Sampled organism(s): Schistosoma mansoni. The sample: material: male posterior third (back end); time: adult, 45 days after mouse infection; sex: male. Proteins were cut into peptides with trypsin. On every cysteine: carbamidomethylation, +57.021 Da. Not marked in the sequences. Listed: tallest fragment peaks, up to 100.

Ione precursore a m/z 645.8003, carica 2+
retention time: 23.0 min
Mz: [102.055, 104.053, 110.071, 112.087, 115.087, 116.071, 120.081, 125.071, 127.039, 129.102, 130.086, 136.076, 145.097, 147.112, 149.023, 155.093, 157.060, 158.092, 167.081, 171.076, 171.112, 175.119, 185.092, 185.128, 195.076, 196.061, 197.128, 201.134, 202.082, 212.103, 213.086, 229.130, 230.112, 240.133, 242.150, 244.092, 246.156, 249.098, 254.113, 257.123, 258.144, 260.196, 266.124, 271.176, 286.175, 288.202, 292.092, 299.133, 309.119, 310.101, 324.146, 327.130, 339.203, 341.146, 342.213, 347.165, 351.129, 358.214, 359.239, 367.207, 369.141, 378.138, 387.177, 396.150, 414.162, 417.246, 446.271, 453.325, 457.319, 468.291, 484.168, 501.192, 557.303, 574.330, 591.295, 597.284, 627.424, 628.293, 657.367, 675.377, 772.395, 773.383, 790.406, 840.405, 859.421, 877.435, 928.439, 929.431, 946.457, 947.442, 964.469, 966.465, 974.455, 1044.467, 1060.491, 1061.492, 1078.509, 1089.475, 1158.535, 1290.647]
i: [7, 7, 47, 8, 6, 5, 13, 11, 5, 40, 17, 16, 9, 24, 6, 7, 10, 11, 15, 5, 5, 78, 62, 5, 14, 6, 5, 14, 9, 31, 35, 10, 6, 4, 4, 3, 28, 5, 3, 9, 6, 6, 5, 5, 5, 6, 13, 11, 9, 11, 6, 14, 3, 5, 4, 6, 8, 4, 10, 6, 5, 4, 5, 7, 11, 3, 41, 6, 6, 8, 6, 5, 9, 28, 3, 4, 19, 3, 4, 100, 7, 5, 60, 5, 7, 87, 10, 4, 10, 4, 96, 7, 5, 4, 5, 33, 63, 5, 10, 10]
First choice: DPNSSDTQSIAR
Reliability: 99%
PTMs: none
Matched intensity: 65%
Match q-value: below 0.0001
What each peak is: y6 at 675.377; y9 at 964.469; y8 at 877.435; y1 at 175.119; y10 at 1078.509; a2 at 185.092; y7 at 790.406; y4 at 446.271; b2 at 213.086; y10-NH3 at 1061.492; internal PN at 212.103; y2 at 246.156; y5 at 574.330; b2-H2O at 195.076; b3 at 327.130; b4 at 414.162; y1-NH3 at 158.092; b3-NH3 at 310.101; a3 at 299.133; y3 at 359.239; y11-NH3 at 1158.535; y2-NH3 at 229.130; y9-H2O at 946.457; internal NS at 202.082; b3-H2O at 309.119; y5-NH3 at 557.303; immonium R-NH3 at 112.087; y7-H2O at 772.395; b4-H2O at 396.150; y8-H2O at 859.421; internal TQ at 230.112; b5-NH3 at 484.168; y7-NH3 at 773.383; y10-H2O at 1060.491; internal IA at 185.128; b5 at 501.192; y9-NH3 at 947.442; y3-NH3 at 342.213; y6-H2O at 657.367